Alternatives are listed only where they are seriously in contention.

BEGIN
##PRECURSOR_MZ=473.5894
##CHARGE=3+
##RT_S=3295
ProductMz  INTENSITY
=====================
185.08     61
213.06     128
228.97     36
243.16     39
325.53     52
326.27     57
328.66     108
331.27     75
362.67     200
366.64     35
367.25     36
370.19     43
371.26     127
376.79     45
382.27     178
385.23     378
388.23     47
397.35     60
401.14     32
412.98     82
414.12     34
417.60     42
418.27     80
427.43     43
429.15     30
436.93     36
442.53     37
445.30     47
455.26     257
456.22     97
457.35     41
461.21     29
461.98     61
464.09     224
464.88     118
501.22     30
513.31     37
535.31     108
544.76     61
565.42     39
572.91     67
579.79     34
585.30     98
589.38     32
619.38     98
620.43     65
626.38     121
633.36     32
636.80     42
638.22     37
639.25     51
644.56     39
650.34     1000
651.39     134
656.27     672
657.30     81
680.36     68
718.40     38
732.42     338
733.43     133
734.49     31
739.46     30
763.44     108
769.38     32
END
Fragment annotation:
mz,ion
650.34,y(5)
656.27,b(6)
385.23,b(7)^2
382.27,y(6)^2
651.39,y(5) 13C
371.26,y(3)-NH3
328.66,b(6)^2
763.44,y(6)
535.31,y(4)
585.30,b(5)
657.30,b(6) 13C
388.23,y(3)
370.19,y(3)-H2O
243.16,b(2)
769.38,b(7)
633.36,y(5)-NH3
Peptide: IEEVNAIDFIQK (confidence 99%)
Formula: C64H103N15O21
Mass error: +0.8 ppm
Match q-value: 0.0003
Observed mass: 1417.746 Da
Order not shown by the fragments: I1-E2, E3-N5, I10-K12

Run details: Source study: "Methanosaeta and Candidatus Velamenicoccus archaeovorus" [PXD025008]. Sample details: run type: fraction series; organism: Methanosaeta and Candidatus Velamenicoccus archaeovorus (enrichment culture); material: cells; medium: methanogenic medium with limonene as carbon source; fraction: gel slice 02. Proteolysis: trypsin. Instrument: LTQ Orbitrap Velos (fragmentation by CID). Fragment tolerance: 0.5 m/z.